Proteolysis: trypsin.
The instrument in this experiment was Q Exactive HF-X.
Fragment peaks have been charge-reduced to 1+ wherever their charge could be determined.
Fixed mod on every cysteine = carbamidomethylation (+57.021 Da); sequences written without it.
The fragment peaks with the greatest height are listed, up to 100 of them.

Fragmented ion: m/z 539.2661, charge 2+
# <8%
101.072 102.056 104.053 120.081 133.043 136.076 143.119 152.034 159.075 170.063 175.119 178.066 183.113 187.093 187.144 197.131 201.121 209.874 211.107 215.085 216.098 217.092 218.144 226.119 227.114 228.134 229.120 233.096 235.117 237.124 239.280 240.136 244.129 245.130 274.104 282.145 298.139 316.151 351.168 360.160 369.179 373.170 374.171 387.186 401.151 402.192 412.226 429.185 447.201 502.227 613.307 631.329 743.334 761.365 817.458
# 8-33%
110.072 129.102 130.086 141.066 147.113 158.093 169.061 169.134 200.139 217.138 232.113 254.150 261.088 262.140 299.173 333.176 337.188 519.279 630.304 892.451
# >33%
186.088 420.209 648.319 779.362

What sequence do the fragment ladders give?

The uncharged mass of the precursor at m/z 539.2661 (2+) is 1076.518 Da.

y ions read from the C-terminal end; the starting point is water plus a proton (19.018):
y1 147.113: +128.095 = K
y2 262.140: +115.027 = D
y3 333.176: +71.036 = A
y4 420.209: +87.033 = S
y5 519.279: +99.070 = V
y6 648.319: +129.040 = E
y7 779.362: +131.043 = M
y8 892.451: +113.089 = L/I
Intact peptide (MH+) less the final y ion: 185.07 = a mass that would fit A + N, or G + Q

From a start of one proton (1.007), the b ions read from the N-terminal end:
b2 186.088: +185.081 = a mass that would fit A + N, or G + Q
b3 299.173: +113.085 = L/I

The steps fix [gap 185.081]LMEVSADK, where a mass stands for residues that they leave open. Each L may be isoleucine.

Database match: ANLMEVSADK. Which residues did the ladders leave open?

185.081 Da is AN, whose residues add up to 185.080.
Its calculated mass is 1076.517 Da, and the precursor gives 1076.518.

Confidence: 99%
Peak labels: y1 (147.113), y2 (262.140), y3 (333.176), y4 (420.209), y5 (519.279), y6 (648.319), y7 (779.362), y8 (892.451), b2 (186.088), b3 (299.173), y1-H2O (129.102), y1-NH3 (130.086), y2-H2O (244.129), y3-NH3 (316.151), y6-H2O (630.304), b2-NH3 (169.061), b3-NH3 (282.145), a2 (158.093), int SA-H2O (141.066), int SA (159.075), int NL-CO (200.139), int EV-H2O (211.107), int LM-CO (217.138), int NL (228.134), int EV (229.120), int ME-CO (233.096), int LM (245.130), int ME (261.088), int SAD (274.104), int MEV (360.160), int VSAD (373.170), int EVSA (387.186), Imm-E (102.056), Imm-M (104.053), b2-NH3 isotope (170.063), b2 isotope (187.093)